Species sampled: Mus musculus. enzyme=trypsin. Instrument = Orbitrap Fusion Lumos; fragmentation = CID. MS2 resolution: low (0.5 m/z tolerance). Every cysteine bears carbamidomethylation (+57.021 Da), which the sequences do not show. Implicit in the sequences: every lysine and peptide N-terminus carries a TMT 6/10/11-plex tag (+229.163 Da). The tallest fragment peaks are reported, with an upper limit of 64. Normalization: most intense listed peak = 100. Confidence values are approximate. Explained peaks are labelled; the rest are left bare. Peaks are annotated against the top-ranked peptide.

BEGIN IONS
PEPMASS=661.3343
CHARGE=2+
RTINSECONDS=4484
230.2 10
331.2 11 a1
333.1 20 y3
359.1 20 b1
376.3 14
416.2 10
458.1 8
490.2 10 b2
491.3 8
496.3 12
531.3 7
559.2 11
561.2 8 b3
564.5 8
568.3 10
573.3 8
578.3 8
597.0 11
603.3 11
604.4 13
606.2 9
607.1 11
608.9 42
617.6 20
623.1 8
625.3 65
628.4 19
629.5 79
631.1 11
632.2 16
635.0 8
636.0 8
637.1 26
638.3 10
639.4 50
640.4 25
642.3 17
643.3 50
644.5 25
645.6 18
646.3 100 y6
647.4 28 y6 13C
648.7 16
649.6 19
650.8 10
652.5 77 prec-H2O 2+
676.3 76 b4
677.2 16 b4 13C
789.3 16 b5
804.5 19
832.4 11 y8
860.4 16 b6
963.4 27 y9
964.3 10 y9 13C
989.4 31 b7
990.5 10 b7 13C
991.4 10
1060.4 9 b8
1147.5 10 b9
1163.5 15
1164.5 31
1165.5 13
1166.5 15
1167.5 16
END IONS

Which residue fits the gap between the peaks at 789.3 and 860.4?
Gap: 71.1 | Match: alanine (A) | Residue mass: 71.0

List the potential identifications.
EMADIAEASR
Est. probability: 0.99
Next best: none

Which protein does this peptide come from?
Cingulin-like protein 1 (Cgnl1, Q6AW69), residues 952 to 961.